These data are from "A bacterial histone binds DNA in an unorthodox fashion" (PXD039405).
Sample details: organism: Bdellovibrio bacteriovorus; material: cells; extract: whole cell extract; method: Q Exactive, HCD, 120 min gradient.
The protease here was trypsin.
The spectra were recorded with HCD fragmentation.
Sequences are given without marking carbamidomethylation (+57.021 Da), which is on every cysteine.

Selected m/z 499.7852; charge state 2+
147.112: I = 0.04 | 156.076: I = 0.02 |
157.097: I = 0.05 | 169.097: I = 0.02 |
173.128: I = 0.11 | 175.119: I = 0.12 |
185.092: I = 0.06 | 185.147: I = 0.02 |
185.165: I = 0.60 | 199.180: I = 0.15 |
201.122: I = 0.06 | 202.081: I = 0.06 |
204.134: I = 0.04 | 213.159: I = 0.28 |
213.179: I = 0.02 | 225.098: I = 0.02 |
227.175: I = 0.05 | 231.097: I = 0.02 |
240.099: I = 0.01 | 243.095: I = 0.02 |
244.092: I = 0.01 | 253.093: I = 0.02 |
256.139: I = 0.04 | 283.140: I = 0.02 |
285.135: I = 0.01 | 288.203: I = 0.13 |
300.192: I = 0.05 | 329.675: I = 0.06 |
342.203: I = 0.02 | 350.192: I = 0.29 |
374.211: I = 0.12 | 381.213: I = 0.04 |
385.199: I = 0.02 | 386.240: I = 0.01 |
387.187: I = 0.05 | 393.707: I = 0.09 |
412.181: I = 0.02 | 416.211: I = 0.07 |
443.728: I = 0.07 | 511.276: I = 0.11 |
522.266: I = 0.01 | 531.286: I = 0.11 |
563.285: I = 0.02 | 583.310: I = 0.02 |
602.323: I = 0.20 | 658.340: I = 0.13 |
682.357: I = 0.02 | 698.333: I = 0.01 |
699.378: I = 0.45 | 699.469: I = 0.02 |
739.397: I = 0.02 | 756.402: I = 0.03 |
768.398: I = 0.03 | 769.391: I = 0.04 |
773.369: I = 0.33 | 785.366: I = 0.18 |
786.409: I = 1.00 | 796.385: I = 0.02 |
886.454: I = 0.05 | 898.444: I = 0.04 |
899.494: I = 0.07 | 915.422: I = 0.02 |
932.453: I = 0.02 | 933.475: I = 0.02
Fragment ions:
m/z 157.097: internal-SP-CO
m/z 169.097: internal-PA
m/z 173.128: internal-IS-CO
m/z 175.119: y1
m/z 185.092: internal-SP
m/z 185.165: a2
m/z 201.122: internal-IS
m/z 213.159: b2
m/z 244.092: internal-NE
m/z 283.140: internal-PAN
m/z 288.203: y2
m/z 300.192: b3
m/z 350.192: y6^2
m/z 385.199: y7-NH3^2
m/z 393.707: y7^2
m/z 412.181: internal-PANE
m/z 531.286: y4
m/z 602.323: y5
m/z 682.357: y6-NH3
m/z 699.378: y6
m/z 768.398: y7-H2O
m/z 786.409: y7
m/z 899.494: y8
Candidate sequences: {"VISPANEIR": "99%"}
Monoisotopic mass: 997.5556 Da | Error: +0.2 ppm | Bonds covered: 7 of 8 | Precursor neutral mass: 997.556 Da | Order not shown by the fragments: N6-E7